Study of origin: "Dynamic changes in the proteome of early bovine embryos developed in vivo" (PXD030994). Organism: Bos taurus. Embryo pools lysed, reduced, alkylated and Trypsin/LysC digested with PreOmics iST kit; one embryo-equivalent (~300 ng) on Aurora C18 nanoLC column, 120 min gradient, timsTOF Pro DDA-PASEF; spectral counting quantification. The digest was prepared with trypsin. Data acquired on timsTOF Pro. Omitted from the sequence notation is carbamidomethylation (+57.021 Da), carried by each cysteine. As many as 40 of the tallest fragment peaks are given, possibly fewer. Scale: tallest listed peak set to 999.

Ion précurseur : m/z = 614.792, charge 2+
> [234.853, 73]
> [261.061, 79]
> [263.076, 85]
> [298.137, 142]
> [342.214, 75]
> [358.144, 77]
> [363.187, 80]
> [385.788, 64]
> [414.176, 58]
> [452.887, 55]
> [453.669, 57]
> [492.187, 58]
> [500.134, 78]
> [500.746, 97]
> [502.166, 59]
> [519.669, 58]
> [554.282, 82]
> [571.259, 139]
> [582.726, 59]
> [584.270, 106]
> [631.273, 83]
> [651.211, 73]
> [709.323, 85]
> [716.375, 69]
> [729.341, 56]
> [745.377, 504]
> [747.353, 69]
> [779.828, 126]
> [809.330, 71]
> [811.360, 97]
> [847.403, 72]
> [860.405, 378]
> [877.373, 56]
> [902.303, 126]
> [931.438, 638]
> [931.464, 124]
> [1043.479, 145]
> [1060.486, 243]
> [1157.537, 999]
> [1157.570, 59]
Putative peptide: APEADEQELAR
Confidence: 99%
Chemical formula: C50H81N15O21 | Monoisotopic mass: 1227.5731 Da | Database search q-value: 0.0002 | Residues the ladder does not order: E6-R11
Annotation: {"b3+": 298.137, "y3-NH3+": 342.214, "y6+": 745.377, "y7+": 860.405, "y8+": 931.438, "y9+": 1060.486, "y10+": 1157.537}